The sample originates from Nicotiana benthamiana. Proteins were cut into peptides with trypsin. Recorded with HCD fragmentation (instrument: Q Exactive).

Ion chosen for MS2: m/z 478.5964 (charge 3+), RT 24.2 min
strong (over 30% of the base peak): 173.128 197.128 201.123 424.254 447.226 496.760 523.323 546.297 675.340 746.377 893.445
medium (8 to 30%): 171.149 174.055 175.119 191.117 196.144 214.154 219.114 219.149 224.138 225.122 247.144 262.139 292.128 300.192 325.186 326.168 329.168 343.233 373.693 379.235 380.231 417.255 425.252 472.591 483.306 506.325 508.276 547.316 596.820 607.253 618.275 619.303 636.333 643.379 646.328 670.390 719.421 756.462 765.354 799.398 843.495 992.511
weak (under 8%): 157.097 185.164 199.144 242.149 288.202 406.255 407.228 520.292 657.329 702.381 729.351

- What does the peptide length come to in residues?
  The peptide is 12 residues long.

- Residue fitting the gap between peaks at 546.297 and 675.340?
  Measured gap 129.043 versus residue mass 129.043: a match to glutamate (E).

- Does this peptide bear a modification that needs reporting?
  No, there is none to report.

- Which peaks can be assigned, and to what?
  417.26 y3 +NRK, 546.30 y4 +E, 675.34 y5 +E, 746.38 y6 +A, 373.69 y6^2+, 893.45 y7 +F, 447.23 y7^2+, 992.51 y8 +V, 496.76 y8^2+, 596.82 y10^2+ +TV, 242.15 b2 +QL, 657.33 y5-18, 329.17 y5-18^2+, 729.35 y6-17, 224.14 b2-18, 225.12 b2-17, 325.19 b3-18, 326.17 b3-17, 424.25 b4-18, 523.32 b5-18, 670.39 b6-18, 214.15 a2, 472.59 p-18^3+, 171.15 int. VV-28, 173.13 int. TV-28, 191.12 int. FA-28, 199.14 int. VV, 201.12 int. TV, 219.11 int. FA, 219.15 int. VF-28, 247.14 int. VF, 300.19 int. TVV

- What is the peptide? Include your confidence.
  QLTVVFAEENRK (confidence 0.99)

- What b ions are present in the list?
  b2.

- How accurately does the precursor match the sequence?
  Calc. m/z 478.5964, error 0.0 ppm.

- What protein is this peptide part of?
  Serine/arginine-rich SC35-like splicing factor SCL30A (LOC104238643, A0A1U7XKE7, Nicotiana sylvestris), residues 106 to 117; it is shared, with other genes numbering 4.

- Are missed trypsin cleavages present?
  Count: 1. Location: after R11.